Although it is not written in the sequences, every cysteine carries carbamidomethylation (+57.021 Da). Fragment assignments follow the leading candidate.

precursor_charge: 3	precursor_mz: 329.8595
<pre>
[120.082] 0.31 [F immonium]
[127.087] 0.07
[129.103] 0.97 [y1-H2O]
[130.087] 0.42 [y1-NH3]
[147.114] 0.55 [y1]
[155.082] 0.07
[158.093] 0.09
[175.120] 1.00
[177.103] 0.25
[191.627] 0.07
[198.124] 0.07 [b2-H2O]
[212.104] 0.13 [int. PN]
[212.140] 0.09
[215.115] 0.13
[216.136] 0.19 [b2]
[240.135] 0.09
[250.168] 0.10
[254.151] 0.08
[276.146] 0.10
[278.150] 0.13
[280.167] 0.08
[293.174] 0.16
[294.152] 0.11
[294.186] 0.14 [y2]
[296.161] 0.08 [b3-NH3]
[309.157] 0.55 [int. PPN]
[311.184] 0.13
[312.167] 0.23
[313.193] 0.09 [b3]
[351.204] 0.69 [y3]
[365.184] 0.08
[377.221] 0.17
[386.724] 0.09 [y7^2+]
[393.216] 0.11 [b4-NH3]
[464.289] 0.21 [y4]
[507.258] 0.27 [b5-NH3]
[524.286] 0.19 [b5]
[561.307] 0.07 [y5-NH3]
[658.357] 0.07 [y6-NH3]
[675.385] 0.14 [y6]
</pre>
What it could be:
- SKPPNIGFK, 0.99
Calculated mass: 986.5549 Da | Backbone bonds with an ion: 6 of 8 | Precursor neutral mass: 986.557 Da | Order not shown by the fragments: S1-K2, P4-N5

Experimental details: The origin of the sample is Homo sapiens. The fragments were produced by HCD.